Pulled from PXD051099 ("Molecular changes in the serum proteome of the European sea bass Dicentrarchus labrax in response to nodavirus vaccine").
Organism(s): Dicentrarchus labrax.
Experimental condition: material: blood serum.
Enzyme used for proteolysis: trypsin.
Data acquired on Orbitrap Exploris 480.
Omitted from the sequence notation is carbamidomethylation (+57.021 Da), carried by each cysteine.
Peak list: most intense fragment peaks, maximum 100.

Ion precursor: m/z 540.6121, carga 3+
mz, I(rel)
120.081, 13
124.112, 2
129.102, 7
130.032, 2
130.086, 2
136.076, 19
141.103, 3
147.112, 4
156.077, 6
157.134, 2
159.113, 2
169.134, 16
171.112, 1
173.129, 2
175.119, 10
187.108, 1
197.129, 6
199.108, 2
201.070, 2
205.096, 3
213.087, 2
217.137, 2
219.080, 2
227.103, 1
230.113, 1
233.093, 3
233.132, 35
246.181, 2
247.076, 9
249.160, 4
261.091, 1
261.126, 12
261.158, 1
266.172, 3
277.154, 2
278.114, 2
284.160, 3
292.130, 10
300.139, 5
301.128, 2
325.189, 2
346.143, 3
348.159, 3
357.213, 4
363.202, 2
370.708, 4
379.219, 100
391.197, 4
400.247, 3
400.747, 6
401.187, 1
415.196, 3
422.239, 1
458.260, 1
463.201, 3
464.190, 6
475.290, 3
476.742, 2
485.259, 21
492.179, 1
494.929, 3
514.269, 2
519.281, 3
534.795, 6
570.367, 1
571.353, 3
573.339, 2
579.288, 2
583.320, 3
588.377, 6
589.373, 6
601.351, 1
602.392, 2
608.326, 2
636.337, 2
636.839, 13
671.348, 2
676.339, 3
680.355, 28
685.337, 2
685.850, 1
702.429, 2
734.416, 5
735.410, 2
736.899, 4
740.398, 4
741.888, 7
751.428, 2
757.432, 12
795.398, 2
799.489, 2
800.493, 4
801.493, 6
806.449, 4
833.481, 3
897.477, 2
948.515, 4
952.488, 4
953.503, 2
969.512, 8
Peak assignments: 120.081 immonium F | 175.119 y1 | 197.129 b2-CH4SO | 199.108 internal-PE-CO | 205.096 internal-GF | 213.087 internal-PD | 227.103 internal-PE | 233.132 a2 | 261.126 b2 | 266.172 y4(2+) | 284.160 b3-CH4SO | 292.130 internal-SGF | 348.159 b3 | 370.708 y6-NH3(2+) | 379.219 y6(2+) | 391.197 internal-SGFV | 476.742 y8-NH3(2+) | 485.259 y8(2+) | 519.281 precursor-CH4SO(3+) | 534.795 y9(2+) | 583.320 internal-PESLR | 608.326 y10(2+) | 636.839 y11(2+) | 671.348 y12-H2O(2+) | 680.355 y12(2+) | 736.899 y13(2+) | 740.398 y6-NH3 | 757.432 y6 | 952.488 y8-NH3 | 969.512 y8
Candidate: M[+15.9949]LSGFVPDPESLRR (99%)
Modified residues: oxidation on M1; Mass error: +0.5 ppm; Backbone bonds with an ion: 9 of 13; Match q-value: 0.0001